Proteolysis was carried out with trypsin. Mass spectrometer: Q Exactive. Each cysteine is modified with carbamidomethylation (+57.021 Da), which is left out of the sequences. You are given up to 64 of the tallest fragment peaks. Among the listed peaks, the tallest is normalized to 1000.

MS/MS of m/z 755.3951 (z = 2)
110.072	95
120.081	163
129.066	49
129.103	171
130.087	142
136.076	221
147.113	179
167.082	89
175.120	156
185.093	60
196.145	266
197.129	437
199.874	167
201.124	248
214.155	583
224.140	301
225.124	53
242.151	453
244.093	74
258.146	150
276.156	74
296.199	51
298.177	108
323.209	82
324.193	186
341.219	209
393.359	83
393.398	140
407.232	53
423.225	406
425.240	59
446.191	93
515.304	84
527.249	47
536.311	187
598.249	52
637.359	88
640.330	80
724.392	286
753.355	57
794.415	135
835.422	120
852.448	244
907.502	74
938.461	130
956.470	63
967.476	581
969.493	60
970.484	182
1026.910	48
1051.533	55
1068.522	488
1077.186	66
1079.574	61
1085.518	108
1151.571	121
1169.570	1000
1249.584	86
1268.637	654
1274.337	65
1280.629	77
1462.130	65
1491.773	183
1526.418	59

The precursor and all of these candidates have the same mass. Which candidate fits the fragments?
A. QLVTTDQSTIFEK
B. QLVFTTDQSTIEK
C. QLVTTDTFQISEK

A, i.e. QLVTTDQSTIFEK. b and y ions that find a matching peak: 13 for A, 6 for B and 9 for C.

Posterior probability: 99%
Labelled peaks:
- 120.081: immonium F
- 129.103: y1-H2O
- 130.087: y1-NH3
- 147.113: y1
- 201.124: internal VT
- 214.155: a2
- 224.140: b2-H2O
- 225.124: b2-NH3
- 242.151: b2
- 244.093: internal DQ
- 258.146: y2-H2O
- 276.156: y2
- 323.209: b3-H2O
- 324.193: b3-NH3
- 341.219: b3
- 423.225: y3
- 425.240: b4-NH3
- 446.191: internal TTDQ
- 536.311: y4
- 637.359: y5
- 640.330: b6-H2O
- 724.392: y6
- 835.422: y7-NH3
- 852.448: y7
- 956.470: b9-H2O
- 967.476: y8
- 1068.522: y9
- 1151.571: y10-H2O
- 1169.570: y10
- 1268.637: y11